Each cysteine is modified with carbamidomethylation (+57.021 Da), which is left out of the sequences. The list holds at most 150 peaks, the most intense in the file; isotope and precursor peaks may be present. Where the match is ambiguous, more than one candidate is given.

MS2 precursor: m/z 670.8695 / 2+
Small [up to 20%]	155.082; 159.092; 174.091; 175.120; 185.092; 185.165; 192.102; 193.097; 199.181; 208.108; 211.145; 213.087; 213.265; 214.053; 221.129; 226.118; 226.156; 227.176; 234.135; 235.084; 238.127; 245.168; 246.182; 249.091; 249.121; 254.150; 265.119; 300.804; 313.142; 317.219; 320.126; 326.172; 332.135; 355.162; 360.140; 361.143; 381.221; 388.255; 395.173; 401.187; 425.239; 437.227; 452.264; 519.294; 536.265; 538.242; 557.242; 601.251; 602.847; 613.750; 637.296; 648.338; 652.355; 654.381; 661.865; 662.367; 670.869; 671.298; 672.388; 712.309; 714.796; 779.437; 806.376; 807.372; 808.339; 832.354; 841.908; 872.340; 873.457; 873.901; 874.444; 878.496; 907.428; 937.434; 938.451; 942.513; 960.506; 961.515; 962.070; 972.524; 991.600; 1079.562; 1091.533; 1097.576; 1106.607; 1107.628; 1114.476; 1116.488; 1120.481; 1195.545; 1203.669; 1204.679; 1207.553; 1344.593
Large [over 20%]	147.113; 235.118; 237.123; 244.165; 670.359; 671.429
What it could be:
1. HPDLVVEVAHPK	firm
PTMs: none
Molecular formula: C61H97N17O17
Cleavages seen: 9 of 11
Neutral mass: 1339.724 Da
Order not fixed by the main ion series: V6-V8
Peak labels: 147.11 is y1+, 244.17 is y2+, 381.22 is y3+, 452.26 is y4+, 779.44 is y7+, 878.50 is y8+, 991.60 is y9+, 1106.61 is y10+, 1203.67 is y11+, 235.12 is b2+, 960.51 is b9+, 1097.58 is b10+, 226.16 is y2-H2O+, 332.14 is b3-H2O+, 942.51 is b9-H2O+, 1079.56 is b10-H2O+, 661.87 is parent-H2O++, 670.87 is parent++, 326.17 is int. PDL, 425.24 is int. PDLV, 245.17 is y2+ isotope, 662.37 is parent-H2O++ isotope, 961.52 is b9+ isotope, 1204.68 is y11+ isotope
Another precursor seems to contribute: TYPGVM(ox)HSSCPQEMAAVK, charge 3, m/z 670.30; its peaks: 246.18 is y2+, 265.12 is b2+, 317.22 is y3+, 388.26 is y4+, 519.29 is y5+, 648.34 is y6+, 1344.59 is y12+

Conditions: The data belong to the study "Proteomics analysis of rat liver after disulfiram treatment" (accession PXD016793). The sample material stems from Rattus norvegicus. Sample details: strain: Sprague-Dawley; material: liver; treatment: disulfiram; dose: 100 mg/kg body weight; medium: standard diet; time: 12 weeks. Protease used: trypsin. Peptides were fragmented with HCD and the spectra were recorded on Q Exactive.